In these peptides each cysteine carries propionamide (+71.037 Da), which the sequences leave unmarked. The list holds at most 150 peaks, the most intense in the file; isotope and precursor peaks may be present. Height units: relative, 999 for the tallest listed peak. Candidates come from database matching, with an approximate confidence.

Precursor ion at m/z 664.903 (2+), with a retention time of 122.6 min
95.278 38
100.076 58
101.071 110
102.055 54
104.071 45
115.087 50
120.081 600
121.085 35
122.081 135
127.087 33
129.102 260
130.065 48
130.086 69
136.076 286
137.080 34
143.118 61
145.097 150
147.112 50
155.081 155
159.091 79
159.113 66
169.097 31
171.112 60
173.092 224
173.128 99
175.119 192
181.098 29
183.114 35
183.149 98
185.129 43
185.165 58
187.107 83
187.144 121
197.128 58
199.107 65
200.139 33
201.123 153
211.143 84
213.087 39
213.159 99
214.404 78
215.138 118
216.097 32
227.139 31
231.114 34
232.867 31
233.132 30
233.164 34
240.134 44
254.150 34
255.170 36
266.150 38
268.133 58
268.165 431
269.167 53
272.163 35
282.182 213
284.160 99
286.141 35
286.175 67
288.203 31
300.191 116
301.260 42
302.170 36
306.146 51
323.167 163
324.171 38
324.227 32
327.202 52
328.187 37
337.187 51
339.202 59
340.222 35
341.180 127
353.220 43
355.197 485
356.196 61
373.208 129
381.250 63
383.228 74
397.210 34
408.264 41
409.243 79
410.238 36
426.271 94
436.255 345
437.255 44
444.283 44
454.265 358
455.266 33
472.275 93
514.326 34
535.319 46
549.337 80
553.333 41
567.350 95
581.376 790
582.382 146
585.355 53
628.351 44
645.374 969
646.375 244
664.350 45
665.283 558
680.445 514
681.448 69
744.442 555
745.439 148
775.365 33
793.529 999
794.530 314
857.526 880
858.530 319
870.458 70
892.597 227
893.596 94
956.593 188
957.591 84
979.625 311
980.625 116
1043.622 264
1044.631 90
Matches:
* ATLSVIVPILM(ox)R (prob. 99%)
PTMs: oxidation on M11 | Theoretical neutral mass: 1327.7897 Da | Cleavages seen: 7 of 11 | Residues whose order the peaks leave open: A1-T2, P8-M11
Identified fragments: [(175.119, "y1"), (645.374, "y5"), (744.442, "y6"), (857.526, "y7"), (956.593, "y8"), (1043.622, "y9"), (173.092, "b2"), (286.175, "b3"), (373.208, "b4"), (472.275, "b5"), (585.355, "b6"), (581.376, "y5-CH4SO"), (628.351, "y5-NH3"), (680.445, "y6-CH4SO"), (793.529, "y7-CH4SO"), (892.597, "y8-CH4SO"), (979.625, "y9-CH4SO"), (155.081, "b2-H2O"), (268.165, "b3-H2O"), (355.197, "b4-H2O"), (454.265, "b5-H2O"), (567.350, "b6-H2O"), (145.097, "a2"), (444.283, "a5"), (282.182, "internal-LSV-H2O"), (284.160, "internal-TLS-H2O"), (300.191, "internal-LSV"), (302.170, "internal-TLS"), (324.227, "internal-PIL"), (269.167, "b3-H2O M+1"), (455.266, "b5-H2O M+1"), (582.382, "y5-CH4SO M+1"), (646.375, "y5 M+1"), (681.448, "y6-CH4SO M+1"), (745.439, "y6 M+1"), (794.530, "y7-CH4SO M+1"), (858.530, "y7 M+1"), (893.596, "y8-CH4SO M+1"), (957.591, "y8 M+1"), (980.625, "y9-CH4SO M+1"), (1044.631, "y9 M+1")]

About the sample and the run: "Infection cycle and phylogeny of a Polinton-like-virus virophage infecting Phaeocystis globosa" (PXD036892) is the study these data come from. Recorded for this sample: method: Q Exactive HF. Proteins were subjected to digestion with trypsin. Fragmentation was carried out by HCD.